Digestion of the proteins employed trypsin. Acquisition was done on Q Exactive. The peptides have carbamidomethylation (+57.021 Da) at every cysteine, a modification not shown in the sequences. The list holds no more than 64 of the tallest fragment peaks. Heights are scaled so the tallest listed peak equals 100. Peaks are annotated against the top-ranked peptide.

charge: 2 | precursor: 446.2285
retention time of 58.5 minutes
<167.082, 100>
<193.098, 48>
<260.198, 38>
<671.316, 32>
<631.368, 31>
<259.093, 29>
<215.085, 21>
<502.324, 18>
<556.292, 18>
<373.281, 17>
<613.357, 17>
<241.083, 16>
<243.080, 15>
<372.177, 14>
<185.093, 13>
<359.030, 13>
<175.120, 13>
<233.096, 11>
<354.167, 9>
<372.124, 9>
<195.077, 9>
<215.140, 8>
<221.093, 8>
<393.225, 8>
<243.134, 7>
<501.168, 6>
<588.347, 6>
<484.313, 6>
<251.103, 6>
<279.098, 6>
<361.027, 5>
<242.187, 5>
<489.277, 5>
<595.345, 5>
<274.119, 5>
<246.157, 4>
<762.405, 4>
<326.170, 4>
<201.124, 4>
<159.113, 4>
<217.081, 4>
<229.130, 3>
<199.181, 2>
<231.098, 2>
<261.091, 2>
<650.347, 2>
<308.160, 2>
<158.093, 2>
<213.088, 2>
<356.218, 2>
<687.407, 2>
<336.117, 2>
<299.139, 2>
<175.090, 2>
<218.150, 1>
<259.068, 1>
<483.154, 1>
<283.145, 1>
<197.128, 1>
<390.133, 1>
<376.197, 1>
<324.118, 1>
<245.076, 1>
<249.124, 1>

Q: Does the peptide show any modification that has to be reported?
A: None.

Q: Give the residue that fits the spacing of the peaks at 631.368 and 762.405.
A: The residue mass of methionine (M) is 131.040, which matches the gap of 131.037.

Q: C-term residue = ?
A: K, lysine.

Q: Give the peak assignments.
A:
* 260.198 = y2
* 373.281 = y3
* 502.324 = y4
* 631.368 = y5
* 762.405 = y6
* 261.091 = b2
* 390.133 = b3
* 242.187 = y2-H2O
* 484.313 = y4-H2O
* 613.357 = y5-H2O
* 243.080 = b2-H2O
* 372.124 = b3-H2O
* 501.168 = b4-H2O
* 233.096 = a2
* 354.167 = internal EEL-H2O
* 356.218 = internal ELL
* 372.177 = internal EEL

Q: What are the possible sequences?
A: EMEELLK (almost certain)
Probably co-isolated: GYDYFAR, charge 2, m/z 446.20; its peaks: y1 175.120, b2 221.093, y2 246.157, b3 336.117, y3 393.225, y4 556.292, y5 671.316